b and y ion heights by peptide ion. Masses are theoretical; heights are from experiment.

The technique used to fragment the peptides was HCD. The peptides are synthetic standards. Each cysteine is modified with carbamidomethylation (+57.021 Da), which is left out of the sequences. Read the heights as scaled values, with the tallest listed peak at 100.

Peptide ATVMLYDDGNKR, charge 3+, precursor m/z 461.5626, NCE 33
173.092, 57 = b2
175.119, 20 = y1
209.132, 3 = y3++
237.643, 6 = y4++
272.160, 3 = b3
295.156, 9 = y5++
303.214, 3 = y2
352.670, 10 = y6++
417.257, 2 = y3
434.201, 47 = y7++
474.278, 41 = y4
490.743, 43 = y8++
556.264, 36 = y9++
589.305, 44 = y5
605.798, 6 = y10++
704.332, 77 = y6
867.396, 100 = y7
980.480, 41 = y8
1111.520, 8 = y9

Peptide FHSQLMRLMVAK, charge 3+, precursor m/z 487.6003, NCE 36
147.113, 56 = y1
218.150, 32 = y2
285.135, 100 = b2
317.218, 7 = y3
372.167, 6 = b3
448.259, 3 = y4
450.729, 18 = b7++
507.271, 26 = b8++
545.317, 1 = y9++
572.791, 5 = b9++
588.833, 26 = y10++
613.309, 5 = b5
657.363, 2 = y11++
717.444, 3 = y6
848.484, 11 = y7
961.569, 19 = y8
1013.535, 4 = b8
1089.627, 1 = y9
1144.575, 3 = b9
1176.659, 4 = y10

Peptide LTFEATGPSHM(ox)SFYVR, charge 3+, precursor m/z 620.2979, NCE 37
175.119, 84 = y1
215.139, 88 = b2
274.187, 21 = y2
362.207, 2 = b3
437.251, 31 = y3
478.226, 48 = y7++
491.250, 3 = b4
521.742, 12 = y8++
570.269, 50 = y9++
584.319, 29 = y4
598.779, 83 = y10++
649.303, 53 = y11++
671.351, 100 = y5
684.822, 40 = y12++
749.343, 16 = y13++
818.387, 38 = y6
822.877, 10 = y14++
873.401, 3 = y15++
955.445, 19 = y7
1042.477, 14 = y8
1139.530, 19 = y9
1196.552, 21 = y10
1297.599, 7 = y11
1368.636, 5 = y12

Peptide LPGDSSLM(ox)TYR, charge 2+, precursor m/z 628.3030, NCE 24
211.144, 4 = b2
571.761, 100 = y10++
873.413, 4 = y7
1045.462, 12 = y9

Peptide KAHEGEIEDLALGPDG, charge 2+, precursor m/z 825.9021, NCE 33
191.066, 6 = y2
200.139, 2 = b2
288.119, 100 = y3
337.198, 4 = b3
345.140, 71 = y4
447.719, 1 = b8++
458.225, 14 = y5
466.241, 4 = b4
505.233, 17 = b9++
529.262, 4 = y6
561.775, 12 = b10++
597.293, 12 = b11++
652.305, 7 = b6
653.836, 1 = b12++
682.346, 1 = b13++
765.389, 7 = b7
894.432, 4 = b8
1009.458, 11 = b9
1122.543, 10 = b10
1193.580, 22 = b11
1306.664, 14 = b12
1363.685, 9 = b13

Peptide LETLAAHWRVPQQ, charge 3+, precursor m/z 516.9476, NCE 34
147.076, 33 = y1
243.134, 64 = b2
275.135, 7 = y2
344.182, 16 = b3
372.188, 69 = y3
457.266, 1 = b4
471.256, 11 = y4
475.751, 63 = y7++
511.270, 23 = y8++
539.793, 4 = b9++
546.789, 36 = y9++
589.327, 3 = b10++
603.331, 24 = y10++
627.357, 43 = y5
653.854, 73 = y11++
701.883, 2 = b12++
718.376, 34 = y12++
813.437, 100 = y6
950.495, 59 = y7
1021.533, 37 = y8
1078.579, 1 = b9
1092.570, 35 = y9
1205.654, 4 = y10

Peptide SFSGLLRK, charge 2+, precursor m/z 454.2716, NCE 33
147.113, 2 = y1
235.108, 20 = b2
265.195, 1 = y4++
293.705, 3 = y5++
303.214, 3 = y2
322.140, 2 = b3
337.221, 15 = y6++
410.756, 8 = y7++
416.298, 9 = y3
529.382, 5 = y4
586.404, 29 = y5
673.436, 100 = y6
820.504, 2 = y7

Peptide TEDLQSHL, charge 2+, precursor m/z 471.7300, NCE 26
231.098, 44 = b2
269.161, 10 = y2
299.171, 2 = y5++
346.124, 18 = b3
356.193, 16 = y3
459.209, 1 = b4
484.251, 12 = y4
597.336, 16 = y5
712.362, 100 = y6
841.405, 15 = y7